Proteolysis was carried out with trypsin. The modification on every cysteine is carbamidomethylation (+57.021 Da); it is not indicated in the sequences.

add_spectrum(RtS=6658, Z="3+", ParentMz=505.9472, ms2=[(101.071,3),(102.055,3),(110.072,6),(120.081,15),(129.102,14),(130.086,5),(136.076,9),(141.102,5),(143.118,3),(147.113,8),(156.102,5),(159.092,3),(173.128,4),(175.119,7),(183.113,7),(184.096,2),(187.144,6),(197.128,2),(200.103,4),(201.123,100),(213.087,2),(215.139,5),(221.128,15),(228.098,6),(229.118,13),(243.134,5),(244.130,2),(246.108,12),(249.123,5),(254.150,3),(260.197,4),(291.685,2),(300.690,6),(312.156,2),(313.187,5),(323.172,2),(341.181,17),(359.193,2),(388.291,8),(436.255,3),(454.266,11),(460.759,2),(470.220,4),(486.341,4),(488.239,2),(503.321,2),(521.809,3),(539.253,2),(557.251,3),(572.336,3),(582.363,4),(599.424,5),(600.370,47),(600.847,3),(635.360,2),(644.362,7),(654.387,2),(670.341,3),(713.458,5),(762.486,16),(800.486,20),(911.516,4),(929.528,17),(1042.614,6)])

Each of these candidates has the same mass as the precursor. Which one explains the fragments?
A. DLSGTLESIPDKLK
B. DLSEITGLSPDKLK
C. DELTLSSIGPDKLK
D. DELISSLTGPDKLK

Candidate A, DLSGTLESIPDKLK. Matched b and y ions by option: 15 for A, 10 for B, 6 for C and 6 for D.

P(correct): 99%
Fragment assignments: 147.11 -> y1 +K, 260.20 -> y2 +L, 388.29 -> y3 +K, 503.32 -> y4 +D, 600.37 -> y5 +P, 300.69 -> y5^2+, 713.46 -> y6 +I, 800.49 -> y7 +S, 929.53 -> y8 +E, 1042.61 -> y9 +L, 521.81 -> y9^2+, 572.34 -> y10^2+ +T, 600.85 -> y11^2+ +G, 644.36 -> y12^2+ +S, 229.12 -> b2 +DL, 129.10 -> y1-H2O, 130.09 -> y1-NH3, 582.36 -> y5-H2O, 291.69 -> y5-H2O^2+, 911.52 -> y8-H2O, 635.36 -> y12-H2O^2+, 201.12 -> a2, 187.14 -> TL-CO internal, 197.13 -> TL-H2O internal, 213.09 -> PD internal, 215.14 -> TL internal, 228.10 -> SGT-H2O internal, 243.13 -> LE internal, 244.13 -> DK internal, 246.11 -> SGT internal, 341.18 -> PDK internal, 359.19 -> LSGT internal, 454.27 -> IPDK internal, 102.06 -> imm E